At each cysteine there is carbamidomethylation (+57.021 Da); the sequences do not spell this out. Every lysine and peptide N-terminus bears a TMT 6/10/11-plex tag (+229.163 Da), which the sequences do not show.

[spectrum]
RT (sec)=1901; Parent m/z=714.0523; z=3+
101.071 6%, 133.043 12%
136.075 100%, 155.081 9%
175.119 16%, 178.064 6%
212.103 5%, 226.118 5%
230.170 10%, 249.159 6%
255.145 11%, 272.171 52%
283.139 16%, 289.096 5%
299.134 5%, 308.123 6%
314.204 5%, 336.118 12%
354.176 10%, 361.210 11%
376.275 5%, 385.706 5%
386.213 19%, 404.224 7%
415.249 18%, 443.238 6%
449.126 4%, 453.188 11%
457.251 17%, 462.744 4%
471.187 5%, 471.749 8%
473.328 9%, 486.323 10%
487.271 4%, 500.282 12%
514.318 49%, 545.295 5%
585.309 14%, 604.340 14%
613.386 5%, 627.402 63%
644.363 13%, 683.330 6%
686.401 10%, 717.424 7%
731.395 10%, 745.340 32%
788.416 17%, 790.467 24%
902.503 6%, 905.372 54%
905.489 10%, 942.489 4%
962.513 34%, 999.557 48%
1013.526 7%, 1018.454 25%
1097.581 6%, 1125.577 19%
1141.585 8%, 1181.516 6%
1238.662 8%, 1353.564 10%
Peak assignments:
| m/z | ion |
|---|---|
| 101.071 | imm. Q |
| 175.119 | y1 |
| 212.103 | internal GPG |
| 226.118 | internal PGA |
| 230.170 | tag ion |
| 283.139 | internal QPG |
| 299.134 | internal SGPG |
| 354.176 | internal PGAQ |
| 361.210 | b1 |
| 386.213 | y3-H2O |
| 404.224 | y3 |
| 443.238 | y8-NH3(2+) |
| 500.282 | y9(2+) |
| 545.295 | b3 |
| 604.340 | y5 |
| 644.363 | b4 |
| 717.424 | y6 |
| 731.395 | b5 |
| 788.416 | b6 |
| 902.503 | y8 |
| 942.489 | b8 |
| 999.557 | y9 |
| 1013.526 | b9 |
| 1141.585 | b10 |
Peptide call: MPSVSGPGAQPGQITVTQR (confidence 99%)
Theoretical neutral mass: 2139.1309 Da | Bond coverage: 13 of 18 | Taxon: Oceanidesulfovibrio marinus | Order not shown by the fragments: P2-S3, P7-G8, G12-Q13, T15-V16, T17-Q18
Another precursor seems to contribute: GQVLYNGYLCCQANPR [z=3] - y2 272.171, b2 415.249, y4 457.251, b3 514.318, y5 585.309, b4 627.402, y6 745.340, b5 790.467, y7 905.372, y8 1018.454, y9 1181.516

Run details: Source organism: Oceanidesulfovibrio marinus. Experimental condition: run type: fraction series; strain: CS1; material: cells. Proteolysis: trypsin. Fragmentation was carried out by HCD, with Q Exactive Plus as the instrument.